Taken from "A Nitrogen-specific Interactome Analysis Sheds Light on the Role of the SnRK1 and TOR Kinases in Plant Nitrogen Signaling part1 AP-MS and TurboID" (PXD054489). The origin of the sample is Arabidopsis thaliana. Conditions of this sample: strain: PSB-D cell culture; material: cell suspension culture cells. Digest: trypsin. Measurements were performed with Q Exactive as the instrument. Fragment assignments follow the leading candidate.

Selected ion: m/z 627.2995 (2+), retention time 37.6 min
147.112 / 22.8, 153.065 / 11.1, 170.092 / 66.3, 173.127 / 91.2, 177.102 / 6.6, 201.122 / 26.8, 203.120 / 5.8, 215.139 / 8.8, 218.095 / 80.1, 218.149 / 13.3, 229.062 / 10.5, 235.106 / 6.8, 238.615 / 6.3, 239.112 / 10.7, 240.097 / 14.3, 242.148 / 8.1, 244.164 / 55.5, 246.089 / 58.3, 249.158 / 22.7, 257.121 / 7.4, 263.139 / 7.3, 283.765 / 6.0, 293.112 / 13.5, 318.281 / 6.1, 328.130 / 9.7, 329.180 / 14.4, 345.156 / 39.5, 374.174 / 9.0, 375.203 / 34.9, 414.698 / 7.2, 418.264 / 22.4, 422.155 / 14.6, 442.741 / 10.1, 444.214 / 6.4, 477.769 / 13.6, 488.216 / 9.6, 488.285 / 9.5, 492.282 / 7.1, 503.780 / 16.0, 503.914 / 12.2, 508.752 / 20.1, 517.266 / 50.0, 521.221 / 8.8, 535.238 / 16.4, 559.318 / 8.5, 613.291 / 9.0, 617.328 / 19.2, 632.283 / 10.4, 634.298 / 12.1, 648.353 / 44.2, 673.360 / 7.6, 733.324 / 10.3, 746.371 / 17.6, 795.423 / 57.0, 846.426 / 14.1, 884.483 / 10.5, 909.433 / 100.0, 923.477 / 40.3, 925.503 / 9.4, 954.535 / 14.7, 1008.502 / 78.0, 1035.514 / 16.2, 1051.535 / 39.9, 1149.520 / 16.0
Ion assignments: y1 (147.112), y2 (244.164), y3 (375.203), y4 (488.285), y5 (617.328), y6 (746.371), y7 (909.433), y8 (1008.502), b2 (246.089), b3 (345.156), b2-NH3 (229.062), b3-NH3 (328.130), a2 (218.095), internal EIM (374.174), internal YEE (422.155), internal VYEE (521.221), internal YEEI (535.238)
Call: NMVYEEIMPK, 0.99
Modified residues: none; Molecular formula: C55H88N12O17S2; Calculated mass: 1252.5832 Da; Precursor error: +1.0 ppm; Intensity explained: 41%; Backbone bonds with an ion: 8 of 9; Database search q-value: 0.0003